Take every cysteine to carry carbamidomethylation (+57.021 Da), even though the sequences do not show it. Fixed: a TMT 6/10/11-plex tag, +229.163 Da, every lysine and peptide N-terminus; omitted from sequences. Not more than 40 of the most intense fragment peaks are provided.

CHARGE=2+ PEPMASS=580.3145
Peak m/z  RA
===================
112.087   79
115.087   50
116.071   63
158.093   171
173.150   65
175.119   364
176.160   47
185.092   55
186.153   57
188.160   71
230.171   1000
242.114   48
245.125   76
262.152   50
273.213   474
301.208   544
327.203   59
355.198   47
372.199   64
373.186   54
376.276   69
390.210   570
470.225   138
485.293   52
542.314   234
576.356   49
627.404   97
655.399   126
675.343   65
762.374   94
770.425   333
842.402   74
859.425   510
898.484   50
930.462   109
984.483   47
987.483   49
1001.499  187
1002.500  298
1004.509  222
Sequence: APSGLDQSR
Confidence in the match: 0.99
Monoisotopic mass: 1158.6196 Da | Mass error: -4.4 ppm | Share of listed intensity explained: 79% | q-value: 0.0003 | Protein match: Fatty acid synthase subunit beta (FAS1, P07149) | Location: 398-406
What each peak is:
112.09	imm. R-17
158.09	y1-17
175.12	y1
185.09	internal-PS
230.17	intact tag
242.11	internal-PSG
245.13	y2-17
262.15	y2
273.21	a1
301.21	b1
355.20	internal-PSGL
372.20	y3-18
373.19	y3-17
390.21	y3
470.23	internal-PSGLD
485.29	b3
542.31	b4
627.40	a5
655.40	b5
675.34	y6
762.37	y7
770.43	b6
842.40	y8-17
859.43	y8
898.48	b7

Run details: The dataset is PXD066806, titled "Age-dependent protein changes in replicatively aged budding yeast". Organism: Saccharomyces cerevisiae. Sample conditions: strain: BY4743 (diploid); material: isolated nuclei. Protein cleavage by trypsin. The experiment used Q Exactive as its mass spectrometer.